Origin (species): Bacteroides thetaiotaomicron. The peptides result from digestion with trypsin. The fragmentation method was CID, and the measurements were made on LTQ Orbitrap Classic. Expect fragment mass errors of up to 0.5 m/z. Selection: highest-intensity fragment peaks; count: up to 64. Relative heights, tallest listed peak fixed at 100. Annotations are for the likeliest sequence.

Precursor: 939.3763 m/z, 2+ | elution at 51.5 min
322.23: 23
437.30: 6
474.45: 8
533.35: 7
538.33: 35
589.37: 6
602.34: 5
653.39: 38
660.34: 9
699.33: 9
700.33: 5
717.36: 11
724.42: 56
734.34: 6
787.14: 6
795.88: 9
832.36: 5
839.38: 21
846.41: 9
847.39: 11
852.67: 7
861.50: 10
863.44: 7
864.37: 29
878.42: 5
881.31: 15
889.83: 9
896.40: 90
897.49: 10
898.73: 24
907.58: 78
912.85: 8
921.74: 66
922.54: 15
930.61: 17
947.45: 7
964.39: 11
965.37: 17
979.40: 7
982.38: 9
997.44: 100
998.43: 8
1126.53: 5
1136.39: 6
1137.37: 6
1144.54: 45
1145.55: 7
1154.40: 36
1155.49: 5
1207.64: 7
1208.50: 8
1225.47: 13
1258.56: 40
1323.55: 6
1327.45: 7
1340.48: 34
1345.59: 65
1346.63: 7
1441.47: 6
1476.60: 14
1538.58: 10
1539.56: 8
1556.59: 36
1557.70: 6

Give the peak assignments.
322.23 [y2 +M(ox)R], 437.30 [y3 +D], 538.33 [y4 +T], 653.39 [y5 +D], 724.42 [y6 +A], 839.38 [y7 +D], 896.40 [y8 +G], 997.44 [y9 +T], 1144.54 [y10 +F], 1258.56 [y11 +N], 1345.59 [y12 +S], 1476.60 [y13 +M], 795.88 [y14 2+ +N], 861.50 [y15 2+ +M], 889.83 [y16 2+ +G], 533.35 [b5], 734.34 [b7 +SN], 982.38 [b9 +FT], 1154.40 [b11 +GD], 1225.47 [b12 +A], 1340.48 [b13 +D], 1556.59 [b15 +TD], 878.42 [y8-H2O], 979.40 [y9-H2O], 1327.45 [y12-H2O], 602.34 [b6-H2O], 717.36 [b7-NH3], 863.44 [b8-H2O], 864.37 [b8-NH3], 964.39 [b9-H2O], 965.37 [b9-NH3], 1136.39 [b11-H2O], 1137.37 [b11-NH3], 1207.64 [b12-H2O], 1208.50 [b12-NH3], 1323.55 [b13-NH3], 1538.58 [b15-H2O], 930.61 [precursor-H2O 2+], 897.49 [y8 isotope], 998.43 [y9 isotope], 1145.55 [y10 isotope], 1155.49 [b11 isotope], 1346.63 [y12 isotope], 1539.56 [b15-H2O isotope], 1557.70 [b15 isotope]

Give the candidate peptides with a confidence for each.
{"VGMNMSNFTGDADTDM(ox)R": "99%"}